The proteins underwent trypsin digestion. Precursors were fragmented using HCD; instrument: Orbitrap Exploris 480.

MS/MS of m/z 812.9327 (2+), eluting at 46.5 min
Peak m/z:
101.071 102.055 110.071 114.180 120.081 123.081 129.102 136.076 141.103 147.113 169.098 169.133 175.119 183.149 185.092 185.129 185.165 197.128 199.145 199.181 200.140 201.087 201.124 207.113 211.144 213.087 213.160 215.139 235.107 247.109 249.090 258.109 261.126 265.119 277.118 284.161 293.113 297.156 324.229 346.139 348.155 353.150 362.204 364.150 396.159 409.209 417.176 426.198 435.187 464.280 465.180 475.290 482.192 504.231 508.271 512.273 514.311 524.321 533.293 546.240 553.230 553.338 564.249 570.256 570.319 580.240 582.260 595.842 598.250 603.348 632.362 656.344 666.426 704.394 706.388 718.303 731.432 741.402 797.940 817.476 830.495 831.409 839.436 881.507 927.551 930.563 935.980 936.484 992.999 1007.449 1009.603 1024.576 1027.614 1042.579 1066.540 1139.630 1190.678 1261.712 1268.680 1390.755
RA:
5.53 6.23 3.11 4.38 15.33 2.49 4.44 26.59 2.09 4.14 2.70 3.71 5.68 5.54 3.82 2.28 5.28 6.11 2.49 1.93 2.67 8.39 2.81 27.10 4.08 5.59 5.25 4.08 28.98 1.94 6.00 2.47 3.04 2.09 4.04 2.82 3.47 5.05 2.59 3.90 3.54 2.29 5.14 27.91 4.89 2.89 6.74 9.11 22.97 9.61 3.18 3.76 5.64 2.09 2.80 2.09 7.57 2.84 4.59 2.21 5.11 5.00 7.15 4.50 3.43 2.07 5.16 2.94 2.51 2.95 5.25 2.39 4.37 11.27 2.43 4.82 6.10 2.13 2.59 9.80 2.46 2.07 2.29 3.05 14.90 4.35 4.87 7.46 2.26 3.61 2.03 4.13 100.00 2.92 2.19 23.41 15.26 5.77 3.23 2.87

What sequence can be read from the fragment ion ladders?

Precursor neutral mass is 1623.851 Da (m/z 812.9327, charge state 2+).

Stepping through the y ions from the C-terminus, beginning from water plus a proton (19.018):
y1 147.113: +128.095 = K
y? 362.204: +215.091 = a mass that would fit N + T, or Q + S
y? 475.290: +113.086 = L/I
y? 603.348: +128.058 = Q
y? 704.394: +101.046 = T
y? 817.476: +113.082 = L/I
y? 930.563: +113.087 = L/I
y? 1027.614: +97.051 = P
y? 1190.678: +163.064 = Y
y? 1261.712: +71.034 = A
y? 1390.755: +129.043 = E
What remains between the final y ion and the whole peptide (MH+)? 234.10 = a mass that would fit A + Y, or F + S, or H + P

Beginning at a proton (1.007), read the b ions from the N-terminus:
b2 235.107: +234.100 = a mass that would fit A + Y, or F + S, or H + P
b3 364.150: +129.043 = E
b4 435.187: +71.037 = A
b5 598.250: +163.063 = Y

Sequence with mass gaps: [234.100 Da]EAYPLLTQL[215.091 Da]K. Any L could be I.

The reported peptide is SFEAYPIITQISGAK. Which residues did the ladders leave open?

The gap of 234.100 is SF, calculated 234.100.
The gap of 215.091 is SGA, calculated 215.091.
Total: 1623.851 Da calculated, 1623.851 Da from the precursor.

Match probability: 99%
Interpreted peaks:
- imm Q, 101.07
- imm E, 102.06
- imm F, 120.08
- y1-H2O, 129.10
- imm Y, 136.08
- y1, 147.11
- int. PI-CO, 183.15
- int. IT-H2O, 197.13
- y2-H2O, 200.14
- int. EA, 201.09
- y2-NH3, 201.12
- a2, 207.11
- int. PI, 211.14
- int. IT, 215.14
- b2, 235.11
- int. FE, 277.12
- int. PII, 324.23
- b3-H2O, 346.14
- int. FEA, 348.16
- y4, 362.20
- b3, 364.15
- b4-H2O, 417.18
- b4, 435.19
- y5, 475.29
- y10++, 514.31
- int. PIITQ, 553.34
- a5, 570.26
- b5-H2O, 580.24
- y11++, 595.84
- b5, 598.25
- y6, 603.35
- y7, 704.39
- y8, 817.48
- y9, 930.56
- y10-H2O, 1009.60
- y10, 1027.61
- y11, 1190.68
- y12, 1261.71
- y13, 1390.76